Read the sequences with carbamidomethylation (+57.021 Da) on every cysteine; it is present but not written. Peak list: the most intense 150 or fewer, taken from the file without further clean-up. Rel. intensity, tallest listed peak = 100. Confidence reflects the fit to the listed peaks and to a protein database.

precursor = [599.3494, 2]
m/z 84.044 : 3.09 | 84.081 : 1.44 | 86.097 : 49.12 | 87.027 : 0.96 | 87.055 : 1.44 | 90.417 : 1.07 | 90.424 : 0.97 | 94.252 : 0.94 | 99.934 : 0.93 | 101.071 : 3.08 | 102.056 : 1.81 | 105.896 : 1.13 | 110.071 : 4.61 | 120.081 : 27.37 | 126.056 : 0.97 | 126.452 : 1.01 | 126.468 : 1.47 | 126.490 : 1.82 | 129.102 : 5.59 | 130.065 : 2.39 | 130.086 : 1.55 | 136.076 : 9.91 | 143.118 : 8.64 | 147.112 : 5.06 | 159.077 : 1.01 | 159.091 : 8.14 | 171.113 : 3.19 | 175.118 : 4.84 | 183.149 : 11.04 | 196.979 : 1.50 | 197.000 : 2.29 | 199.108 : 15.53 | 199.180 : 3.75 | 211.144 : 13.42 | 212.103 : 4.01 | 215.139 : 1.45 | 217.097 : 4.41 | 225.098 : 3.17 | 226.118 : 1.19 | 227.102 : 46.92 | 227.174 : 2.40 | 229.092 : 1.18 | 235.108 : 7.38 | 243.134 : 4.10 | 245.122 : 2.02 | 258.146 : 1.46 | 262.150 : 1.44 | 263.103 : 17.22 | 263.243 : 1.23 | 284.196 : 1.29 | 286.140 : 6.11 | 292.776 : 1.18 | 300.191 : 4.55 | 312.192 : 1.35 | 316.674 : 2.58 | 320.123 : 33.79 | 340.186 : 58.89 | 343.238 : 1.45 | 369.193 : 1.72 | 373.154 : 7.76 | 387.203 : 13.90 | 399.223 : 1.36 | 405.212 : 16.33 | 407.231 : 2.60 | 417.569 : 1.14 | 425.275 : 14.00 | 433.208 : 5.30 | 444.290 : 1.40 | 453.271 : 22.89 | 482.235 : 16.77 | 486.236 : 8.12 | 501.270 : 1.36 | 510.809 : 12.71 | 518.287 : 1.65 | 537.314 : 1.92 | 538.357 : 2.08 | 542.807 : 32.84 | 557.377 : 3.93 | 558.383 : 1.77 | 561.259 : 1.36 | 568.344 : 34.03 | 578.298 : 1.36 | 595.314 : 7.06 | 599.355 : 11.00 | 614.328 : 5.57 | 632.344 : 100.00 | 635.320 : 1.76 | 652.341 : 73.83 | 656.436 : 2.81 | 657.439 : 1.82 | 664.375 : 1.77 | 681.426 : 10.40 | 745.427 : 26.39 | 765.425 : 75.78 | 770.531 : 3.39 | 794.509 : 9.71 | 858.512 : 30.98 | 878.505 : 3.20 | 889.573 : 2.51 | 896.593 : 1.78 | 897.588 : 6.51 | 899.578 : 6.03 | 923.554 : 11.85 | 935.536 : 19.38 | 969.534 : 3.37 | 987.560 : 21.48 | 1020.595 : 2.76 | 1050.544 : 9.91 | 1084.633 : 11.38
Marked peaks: {"632.344": "y5+", "340.186": "b3+", "86.097": "immonium L/I", "568.344": "y5-CH4SO+", "542.807": "y9++", "858.512": "y7+", "745.427": "y6+", "453.271": "b4+", "987.560": "y8+", "425.275": "a4+", "211.144": "b2+", "510.809": "y9-CH4SO++", "923.554": "y8-CH4SO+", "183.149": "a2+", "681.426": "y6-CH4SO+", "794.509": "y7-CH4SO+", "486.236": "internal IPQM[+15.9949]", "373.154": "internal PQM[+15.9949]", "129.102": "y1-H2O+", "147.112": "y1+", "969.534": "y8-H2O+", "84.044": "immonium E-H2O", "101.071": "immonium Q", "407.231": "y3+", "316.674": "y5++", "102.056": "immonium E", "130.086": "y1-NH3+", "84.081": "immonium K-NH3", "312.192": "a3+"}
Assignment: IPEIIPQM[+15.9949]LK
Posterior probability: 99%
Mods: oxidation on M8
Mass error: +0.3 ppm
Intensity explained: 47%
Bond coverage: 7 of 9
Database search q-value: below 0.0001
Precursor neutral mass: 1196.684 Da
Residues the ladder does not order: P6-Q7, M8-L9
Likely also present: FDGILGLGYSR (2+, m/z 599.32): y1+ 175.118, y2+ 262.150, b2+ 263.103, b3+ 320.123, b4+ 433.208, y4+ 482.235, y6+ 652.341, y7+ 765.425, y8+ 878.505, y9+ 935.536

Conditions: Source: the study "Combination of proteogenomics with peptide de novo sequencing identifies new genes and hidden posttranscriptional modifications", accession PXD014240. The sample under study is from Sordaria macrospora. The sample: strain: R19027 (wild type); genotype: wild type; genome: PRJNA391581; material: mycelium; time: 7 days; medium: BMM liquid medium; method: trypsin digestion, pH 8. Digestion of the proteins employed trypsin.